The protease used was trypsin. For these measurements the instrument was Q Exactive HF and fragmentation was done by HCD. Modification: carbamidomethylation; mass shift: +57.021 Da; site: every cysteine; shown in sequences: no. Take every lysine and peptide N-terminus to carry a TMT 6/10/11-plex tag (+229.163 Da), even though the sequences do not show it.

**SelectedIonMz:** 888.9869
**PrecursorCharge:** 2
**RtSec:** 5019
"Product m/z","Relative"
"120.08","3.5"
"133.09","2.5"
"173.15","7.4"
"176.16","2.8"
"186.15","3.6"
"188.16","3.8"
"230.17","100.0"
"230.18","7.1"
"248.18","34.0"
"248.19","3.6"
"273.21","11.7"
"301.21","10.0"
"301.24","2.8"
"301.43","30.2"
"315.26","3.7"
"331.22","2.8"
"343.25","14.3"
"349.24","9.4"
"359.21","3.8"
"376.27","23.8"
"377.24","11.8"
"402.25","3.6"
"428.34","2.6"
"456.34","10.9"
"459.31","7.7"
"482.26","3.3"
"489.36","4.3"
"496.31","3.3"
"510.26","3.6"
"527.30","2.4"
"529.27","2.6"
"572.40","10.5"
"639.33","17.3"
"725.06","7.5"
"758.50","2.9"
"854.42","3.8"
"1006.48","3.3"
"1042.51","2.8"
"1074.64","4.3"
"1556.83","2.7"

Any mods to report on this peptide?
Yes, this peptide carries oxidation on M10.

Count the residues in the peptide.
Peptide length = 11 residues.

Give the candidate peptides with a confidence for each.
FFDTNTSVLM[Oxidation]K
ID confidence: 95%
Other possibilities: none in contention

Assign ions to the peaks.
F immonium 120.08, whole tag 230.17, a1 349.24, y1 376.27, b1 377.24, y2-64 459.31, a2 496.31, y3-64 572.40, b3 639.33, y5-64 758.50, b5 854.42, b7 1042.51, y8-64 1074.64